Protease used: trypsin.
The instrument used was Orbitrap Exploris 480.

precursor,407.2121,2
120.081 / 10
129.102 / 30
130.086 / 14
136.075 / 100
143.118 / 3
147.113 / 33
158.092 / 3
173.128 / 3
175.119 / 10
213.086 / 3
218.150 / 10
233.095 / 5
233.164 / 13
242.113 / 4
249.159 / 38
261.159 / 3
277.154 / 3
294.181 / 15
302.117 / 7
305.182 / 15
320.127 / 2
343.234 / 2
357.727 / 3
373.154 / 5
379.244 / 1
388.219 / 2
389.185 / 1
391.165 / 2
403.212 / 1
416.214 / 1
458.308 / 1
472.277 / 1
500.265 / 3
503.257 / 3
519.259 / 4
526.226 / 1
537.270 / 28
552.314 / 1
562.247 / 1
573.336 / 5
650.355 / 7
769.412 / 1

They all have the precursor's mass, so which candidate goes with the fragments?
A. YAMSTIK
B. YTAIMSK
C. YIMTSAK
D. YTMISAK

Option C: YIMTSAK.

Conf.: high
Marked peaks: y1 at 147.113; y2 at 218.150; y3 at 305.182; y5 at 537.270; y6 at 650.355; b2 at 277.154; y1-H2O at 129.102; y1-NH3 at 130.086; y4-H2O at 388.219; y5-H2O at 519.259; a2 at 249.159; internal-MT at 233.095; internal-MTS-H2O at 302.117; internal-MTS at 320.127; internal-MTSA at 391.165; Imm-Y at 136.075